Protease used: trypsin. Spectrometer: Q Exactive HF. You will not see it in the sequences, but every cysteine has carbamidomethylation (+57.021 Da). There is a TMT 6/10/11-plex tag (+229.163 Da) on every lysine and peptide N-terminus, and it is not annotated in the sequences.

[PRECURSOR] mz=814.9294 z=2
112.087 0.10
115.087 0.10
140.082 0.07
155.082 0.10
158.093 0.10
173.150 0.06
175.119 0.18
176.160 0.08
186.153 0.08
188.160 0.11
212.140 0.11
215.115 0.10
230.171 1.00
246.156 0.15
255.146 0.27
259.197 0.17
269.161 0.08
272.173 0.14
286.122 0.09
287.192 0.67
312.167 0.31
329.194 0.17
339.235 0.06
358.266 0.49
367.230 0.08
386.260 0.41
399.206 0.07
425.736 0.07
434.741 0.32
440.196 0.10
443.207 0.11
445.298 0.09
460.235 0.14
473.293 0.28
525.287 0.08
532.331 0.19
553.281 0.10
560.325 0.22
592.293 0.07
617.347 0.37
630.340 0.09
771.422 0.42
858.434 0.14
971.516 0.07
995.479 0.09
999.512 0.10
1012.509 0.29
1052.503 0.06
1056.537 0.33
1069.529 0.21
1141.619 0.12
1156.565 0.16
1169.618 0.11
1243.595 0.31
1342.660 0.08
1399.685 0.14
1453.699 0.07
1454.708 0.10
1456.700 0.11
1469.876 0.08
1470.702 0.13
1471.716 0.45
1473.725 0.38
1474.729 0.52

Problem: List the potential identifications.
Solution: GVSSGPGPMGLMGPR
Confidence in the match: secure

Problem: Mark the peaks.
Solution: 112.087 -> immonium R-NH3, 155.082 -> internal GP, 158.093 -> y1-NH3, 175.119 -> y1, 230.171 -> tag ion, 255.146 -> y2-NH3, 259.197 -> a1, 272.173 -> y2, 286.122 -> internal GPM, 287.192 -> b1, 312.167 -> y3-NH3, 329.194 -> y3, 358.266 -> a2, 386.260 -> b2, 399.206 -> internal PMGL, 440.196 -> internal PGPMG, 443.207 -> y4-NH3, 445.298 -> a3, 460.235 -> y4, 473.293 -> b3, 532.331 -> a4, 553.281 -> internal PGPMGL, 560.325 -> b4, 617.347 -> b5, 630.340 -> y6, 771.422 -> b7, 858.434 -> y8, 971.516 -> a9, 995.479 -> y10-NH3, 999.512 -> b9, 1012.509 -> y10, 1052.503 -> y11-NH3, 1056.537 -> b10, 1069.529 -> y11, 1141.619 -> a11, 1156.565 -> y12, 1169.618 -> b11, 1243.595 -> y13, 1342.660 -> y14

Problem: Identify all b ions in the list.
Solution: b1, b2, b3, b4, b5, b7, b9, b10 and b11.